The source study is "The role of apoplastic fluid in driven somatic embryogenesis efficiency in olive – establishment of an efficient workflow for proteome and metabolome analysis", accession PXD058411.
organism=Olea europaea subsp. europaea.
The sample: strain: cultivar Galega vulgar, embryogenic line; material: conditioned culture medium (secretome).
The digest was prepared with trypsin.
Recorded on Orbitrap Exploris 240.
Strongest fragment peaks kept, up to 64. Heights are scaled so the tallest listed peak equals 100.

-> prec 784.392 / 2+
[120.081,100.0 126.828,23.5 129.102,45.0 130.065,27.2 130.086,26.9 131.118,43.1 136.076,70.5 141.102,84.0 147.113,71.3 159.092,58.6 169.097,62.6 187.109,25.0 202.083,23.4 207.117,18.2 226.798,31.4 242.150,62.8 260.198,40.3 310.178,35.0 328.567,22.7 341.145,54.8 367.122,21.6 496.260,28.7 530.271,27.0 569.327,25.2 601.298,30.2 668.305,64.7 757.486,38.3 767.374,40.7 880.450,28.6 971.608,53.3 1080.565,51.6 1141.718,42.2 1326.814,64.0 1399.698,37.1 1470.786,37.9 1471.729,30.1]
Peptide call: PAGDFSLLVGDWYK (almost certain, 99%)
Calculated mass: 1566.7718 Da
Bond coverage: 9 of 13
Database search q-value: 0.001
Protein: L-ascorbate oxidase homolog (OLEA9_A048283, A0A8S0UG91)
Species: Olea europaea
Stretches of unproven order: P1-A2, G3-D4, S6-L7, G10-D11
Peak identities:
- 120.081: immonium F
- 129.102: y1-H2O+
- 130.086: y1-NH3+
- 136.076: immonium Y
- 141.102: a2+
- 147.113: y1+
- 159.092: immonium W
- 169.097: b2+
- 310.178: y2+
- 341.145: b4+
- 496.260: y3+
- 668.305: y5+
- 767.374: y6+
- 880.450: y7+
- 1080.565: y9+
- 1399.698: y12+